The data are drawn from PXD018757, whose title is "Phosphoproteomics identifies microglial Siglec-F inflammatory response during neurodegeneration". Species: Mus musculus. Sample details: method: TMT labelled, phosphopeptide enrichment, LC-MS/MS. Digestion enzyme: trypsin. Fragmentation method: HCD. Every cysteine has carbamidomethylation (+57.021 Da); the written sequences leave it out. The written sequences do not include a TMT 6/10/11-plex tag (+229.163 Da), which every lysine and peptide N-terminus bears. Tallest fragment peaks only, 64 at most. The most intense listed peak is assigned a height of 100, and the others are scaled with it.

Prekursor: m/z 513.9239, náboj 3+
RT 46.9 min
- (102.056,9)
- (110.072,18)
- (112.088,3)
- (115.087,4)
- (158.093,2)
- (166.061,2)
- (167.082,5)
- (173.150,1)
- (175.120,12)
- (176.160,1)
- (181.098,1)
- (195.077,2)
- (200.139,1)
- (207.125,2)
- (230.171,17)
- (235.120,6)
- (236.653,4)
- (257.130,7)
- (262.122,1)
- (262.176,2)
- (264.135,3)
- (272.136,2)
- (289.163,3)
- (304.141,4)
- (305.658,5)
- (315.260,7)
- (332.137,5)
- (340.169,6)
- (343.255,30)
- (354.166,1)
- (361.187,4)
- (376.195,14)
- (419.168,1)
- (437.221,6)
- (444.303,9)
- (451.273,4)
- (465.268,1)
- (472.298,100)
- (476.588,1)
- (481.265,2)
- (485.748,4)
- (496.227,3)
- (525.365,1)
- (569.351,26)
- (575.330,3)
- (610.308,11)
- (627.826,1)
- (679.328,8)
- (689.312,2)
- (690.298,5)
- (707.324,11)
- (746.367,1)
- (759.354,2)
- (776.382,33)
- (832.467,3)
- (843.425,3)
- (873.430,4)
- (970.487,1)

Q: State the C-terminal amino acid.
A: Residue: arginine (R).

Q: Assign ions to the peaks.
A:
175.120	y1
289.163	y2
376.195	y3
257.130	y4++
610.308	y5
305.658	y5++
343.255	b1
472.298	b2
569.351	b3
158.093	y1-NH3
272.136	y2-NH3
496.227	y4-NH3
679.328	y6-H3PO4
340.169	y6-H3PO4++
776.382	y7-H3PO4
873.430	y8-H3PO4
437.221	y8-H3PO4++
970.487	y9-H3PO4
485.748	y9-H3PO4++
315.260	a1
444.303	a2
481.265	p-H3PO4+++
207.125	internal PH-CO
235.120	internal PH
102.056	imm(E)
110.072	imm(H)
112.088	imm(R-NH3)
230.171	intact tag

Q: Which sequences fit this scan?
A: LEPPPS(ph)PHSNR (99%)

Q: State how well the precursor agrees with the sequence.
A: Referenced to the computed m/z of 513.9221, the error is +3.5 ppm.

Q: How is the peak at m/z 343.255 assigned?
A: The identity of the m/z 343.255 peak is b1: the first residue (L), charge 1+.